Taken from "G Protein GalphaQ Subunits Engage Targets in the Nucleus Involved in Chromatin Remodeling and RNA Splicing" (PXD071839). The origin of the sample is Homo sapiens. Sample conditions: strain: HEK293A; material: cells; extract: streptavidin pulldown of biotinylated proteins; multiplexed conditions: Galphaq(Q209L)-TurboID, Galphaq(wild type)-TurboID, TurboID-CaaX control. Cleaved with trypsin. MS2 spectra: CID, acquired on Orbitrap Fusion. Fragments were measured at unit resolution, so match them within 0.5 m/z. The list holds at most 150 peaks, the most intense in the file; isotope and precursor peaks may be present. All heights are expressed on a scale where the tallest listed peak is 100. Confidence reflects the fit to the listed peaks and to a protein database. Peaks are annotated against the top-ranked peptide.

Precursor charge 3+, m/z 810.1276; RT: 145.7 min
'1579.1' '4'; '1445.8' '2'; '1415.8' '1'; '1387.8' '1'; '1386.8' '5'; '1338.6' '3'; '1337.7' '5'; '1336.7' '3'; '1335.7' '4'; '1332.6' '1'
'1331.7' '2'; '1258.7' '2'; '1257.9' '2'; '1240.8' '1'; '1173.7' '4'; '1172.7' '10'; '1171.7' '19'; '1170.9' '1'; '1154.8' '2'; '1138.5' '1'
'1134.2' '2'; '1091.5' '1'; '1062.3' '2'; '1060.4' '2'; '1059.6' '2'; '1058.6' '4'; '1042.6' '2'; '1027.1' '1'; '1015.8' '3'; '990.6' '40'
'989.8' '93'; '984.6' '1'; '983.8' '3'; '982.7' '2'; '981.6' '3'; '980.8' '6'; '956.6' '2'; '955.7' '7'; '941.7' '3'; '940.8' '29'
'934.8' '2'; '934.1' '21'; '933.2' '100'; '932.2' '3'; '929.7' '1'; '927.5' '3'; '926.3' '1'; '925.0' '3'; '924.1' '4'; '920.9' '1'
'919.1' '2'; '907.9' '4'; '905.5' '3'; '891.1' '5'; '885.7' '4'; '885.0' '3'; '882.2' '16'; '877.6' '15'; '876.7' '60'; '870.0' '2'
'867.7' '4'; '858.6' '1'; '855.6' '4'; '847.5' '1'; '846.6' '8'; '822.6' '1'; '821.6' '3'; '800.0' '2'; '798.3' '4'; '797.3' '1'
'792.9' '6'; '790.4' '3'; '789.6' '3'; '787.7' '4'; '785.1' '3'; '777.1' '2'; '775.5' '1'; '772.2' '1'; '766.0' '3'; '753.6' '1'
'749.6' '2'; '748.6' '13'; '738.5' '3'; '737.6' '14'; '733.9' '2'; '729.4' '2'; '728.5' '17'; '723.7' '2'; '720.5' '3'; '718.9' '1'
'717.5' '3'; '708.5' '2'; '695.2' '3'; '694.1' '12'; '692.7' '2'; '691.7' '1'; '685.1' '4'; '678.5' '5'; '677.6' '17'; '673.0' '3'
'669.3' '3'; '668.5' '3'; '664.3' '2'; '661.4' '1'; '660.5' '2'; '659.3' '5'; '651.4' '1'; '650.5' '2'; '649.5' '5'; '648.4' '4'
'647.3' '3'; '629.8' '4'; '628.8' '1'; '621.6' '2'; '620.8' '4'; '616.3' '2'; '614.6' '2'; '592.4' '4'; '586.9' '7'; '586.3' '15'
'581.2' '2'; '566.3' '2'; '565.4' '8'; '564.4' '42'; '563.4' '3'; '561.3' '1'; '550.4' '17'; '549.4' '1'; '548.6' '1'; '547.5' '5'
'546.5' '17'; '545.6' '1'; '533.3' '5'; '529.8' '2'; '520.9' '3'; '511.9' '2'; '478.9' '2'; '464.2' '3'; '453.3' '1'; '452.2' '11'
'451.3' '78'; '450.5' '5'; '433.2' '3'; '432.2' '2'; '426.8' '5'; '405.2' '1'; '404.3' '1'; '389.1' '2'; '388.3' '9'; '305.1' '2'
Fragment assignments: y1 +K[TMTpro] at 451.3; y2 +L at 564.4; y3 +L at 677.6; y5 +FM at 955.7; y8 +SQS at 1257.9; b2 +[TMTpro]-VE at 533.3; b3 +N at 647.3; b7 at 1058.6; b8 +I at 1171.7; b8²⁺ at 586.3; b9 +S at 1258.7; b10 +Q at 1386.8; b10²⁺ at 694.1; b11²⁺ +S at 737.6; b13²⁺ +FM at 876.7; b14²⁺ +L at 933.2; b15²⁺ +L at 989.8; y2-H2O at 546.5; b6-H2O at 927.5; b11-H2O²⁺ at 728.5; y1 13C at 452.2; y2 13C at 565.4; y3 13C at 678.5; y5 13C at 956.6; b7 13C at 1059.6; b8 13C at 1172.7; b10 13C at 1387.8
Ranking:
1) [TMTpro]-VENPNSLISQSFMLLK[TMTpro] | 99%
Elemental formula: C97[13C]14H184N22[15N]4O31S | Precursor mass error: -3.4 ppm | Intensity explained: 54% | Backbone bonds with an ion: 10 of 15 | Protein's organism: Homo sapiens | Measured neutral mass: 2427.361 Da | Stretches of unproven order: V1-E2, P4-L7, F12-M13